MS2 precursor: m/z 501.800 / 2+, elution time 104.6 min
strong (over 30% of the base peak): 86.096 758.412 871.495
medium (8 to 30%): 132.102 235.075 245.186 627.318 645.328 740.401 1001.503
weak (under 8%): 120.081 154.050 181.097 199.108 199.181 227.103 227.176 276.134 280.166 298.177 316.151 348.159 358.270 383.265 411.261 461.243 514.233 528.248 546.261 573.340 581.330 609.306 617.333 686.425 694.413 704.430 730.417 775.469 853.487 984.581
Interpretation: SM[Oxidation]LPTVLII
Probability: 99%
Calculated mass: 1001.5831 Da; Protein: Mitochondrial inner membrane m-AAA protease component AFG3L2 (AFG3L2, Q9Y4W6); Residues: 256-264; Neutral mass: 1001.585 Da
Assignments:
- b7, 758.41
- imm L/I, 86.10
- b8, 871.50
- b6, 645.33
- b7-H2O, 740.40
- y1, 132.10
- y2, 245.19
- b6-H2O, 627.32
- b2, 235.08
- b3, 348.16
- a7, 730.42
- internal LPTV, 411.26
- internal PTV, 298.18
- internal PT-H2O, 181.10
- b8-H2O, 853.49
- internal PTV-H2O, 280.17
- internal PT, 199.11
- a6, 617.33
- b7-CH4SO, 694.41
- b6-CH4SO, 581.33
- b5-H2O, 528.25
- y2-H2O, 227.18
- b5, 546.26
- y3, 358.27

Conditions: The sample derives from Homo sapiens. Recorded for this sample: run type: fraction series; strain: SK-N-MC expressing HLA-A*02:01; material: cells; health: Ewing sarcoma; treatment: untreated; extract: HLA class I peptides (bb7.2 immunoprecipitation); fraction: 7. Sample preparation did not include digestion with a protease. The mass spectrometer used for acquisition was Orbitrap Fusion.